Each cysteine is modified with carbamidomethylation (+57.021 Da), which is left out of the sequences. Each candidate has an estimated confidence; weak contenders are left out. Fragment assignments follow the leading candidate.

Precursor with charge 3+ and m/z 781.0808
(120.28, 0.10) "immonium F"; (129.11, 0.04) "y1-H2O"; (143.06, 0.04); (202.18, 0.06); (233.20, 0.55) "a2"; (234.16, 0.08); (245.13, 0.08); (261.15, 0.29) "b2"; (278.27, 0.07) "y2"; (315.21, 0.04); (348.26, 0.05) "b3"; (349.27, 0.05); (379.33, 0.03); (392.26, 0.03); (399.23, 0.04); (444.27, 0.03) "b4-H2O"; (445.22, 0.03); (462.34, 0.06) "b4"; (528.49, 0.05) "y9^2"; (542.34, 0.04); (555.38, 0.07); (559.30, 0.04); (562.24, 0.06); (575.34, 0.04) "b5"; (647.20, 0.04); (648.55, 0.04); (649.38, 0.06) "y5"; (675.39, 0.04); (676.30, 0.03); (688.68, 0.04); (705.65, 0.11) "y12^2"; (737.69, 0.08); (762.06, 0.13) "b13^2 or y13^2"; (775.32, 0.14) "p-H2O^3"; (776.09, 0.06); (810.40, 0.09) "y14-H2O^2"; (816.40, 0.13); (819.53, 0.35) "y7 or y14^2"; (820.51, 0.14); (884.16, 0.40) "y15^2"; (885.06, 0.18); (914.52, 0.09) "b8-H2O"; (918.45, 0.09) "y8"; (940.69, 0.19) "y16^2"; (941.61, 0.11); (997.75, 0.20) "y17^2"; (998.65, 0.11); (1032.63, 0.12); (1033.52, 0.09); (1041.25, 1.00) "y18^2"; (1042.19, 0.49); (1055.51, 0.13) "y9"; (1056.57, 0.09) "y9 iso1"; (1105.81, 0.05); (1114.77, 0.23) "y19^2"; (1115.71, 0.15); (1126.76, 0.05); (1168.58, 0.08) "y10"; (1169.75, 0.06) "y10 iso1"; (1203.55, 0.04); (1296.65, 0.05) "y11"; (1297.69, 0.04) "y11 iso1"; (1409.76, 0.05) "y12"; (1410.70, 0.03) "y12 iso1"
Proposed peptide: IFSNLEDILQLHVGLNEQMK
Confidence in the match: 99%
Modifications: none | Formula: C104H169N27O32S | Mass error: +2.5 ppm | Matched intensity: 65% | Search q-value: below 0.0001 | Species: Mus musculus | Measured neutral mass: 2340.221 Da | Order taken from the database: E6-I8, V13-L15, N16-Q18, M19-K20

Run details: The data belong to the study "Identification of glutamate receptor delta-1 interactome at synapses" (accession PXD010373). The biological material was derived from Mus musculus. The sample: strain: Swiss; material: brain synaptic membrane fraction; time: postnatal day 15; extract: immunoprecipitation, on-bead tryptic digest. Peptides were generated by digestion with trypsin. Spectra were acquired by HCD fragmentation; the instrument was Orbitrap Fusion Lumos. Fragment tolerance: 0.5 m/z.